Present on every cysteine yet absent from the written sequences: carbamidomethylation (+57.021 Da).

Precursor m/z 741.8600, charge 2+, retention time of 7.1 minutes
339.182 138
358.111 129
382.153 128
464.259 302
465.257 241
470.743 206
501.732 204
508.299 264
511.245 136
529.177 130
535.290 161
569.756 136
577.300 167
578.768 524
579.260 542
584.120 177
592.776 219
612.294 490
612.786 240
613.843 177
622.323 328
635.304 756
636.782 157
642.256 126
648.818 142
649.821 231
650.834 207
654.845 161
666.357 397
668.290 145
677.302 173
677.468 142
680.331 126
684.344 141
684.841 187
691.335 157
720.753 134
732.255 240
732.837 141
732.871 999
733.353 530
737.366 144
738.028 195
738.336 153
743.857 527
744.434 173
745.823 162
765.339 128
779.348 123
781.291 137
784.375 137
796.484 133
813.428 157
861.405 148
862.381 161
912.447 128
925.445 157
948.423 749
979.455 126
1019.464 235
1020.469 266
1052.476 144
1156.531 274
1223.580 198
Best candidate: NVIHASDSVEGAQR
Reliability: 0.99
PTMs: none | Monoisotopic mass: 1481.7223 Da | Precursor error: -11.3 ppm | Intensity explained: 40% | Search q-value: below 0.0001 | Observed mass: 1481.705 Da | Stretches of unproven order: S8-E10, G11-R14
Peak identities: 464.259 -> b_4 | 501.732 -> y_10-NH3++ | 535.290 -> b_5 | 569.756 -> y_11-H2O++ | 578.768 -> y_11++ | 622.323 -> b_6 | 635.304 -> y_12++ | 684.841 -> y_13++ | 732.871 -> precursor-H2O++ | 733.353 -> precursor-NH3++ | 737.366 -> b_7 | 861.405 -> y_8 | 948.423 -> y_9 | 1019.464 -> y_10 | 1020.469 -> y_10 13C | 1052.476 -> b_10 | 1156.531 -> y_11

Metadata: Recorded for this sample: organism: Macaca fascicularis; material: sperm. Digest: trypsin. Spectrometer: timsTOF Pro.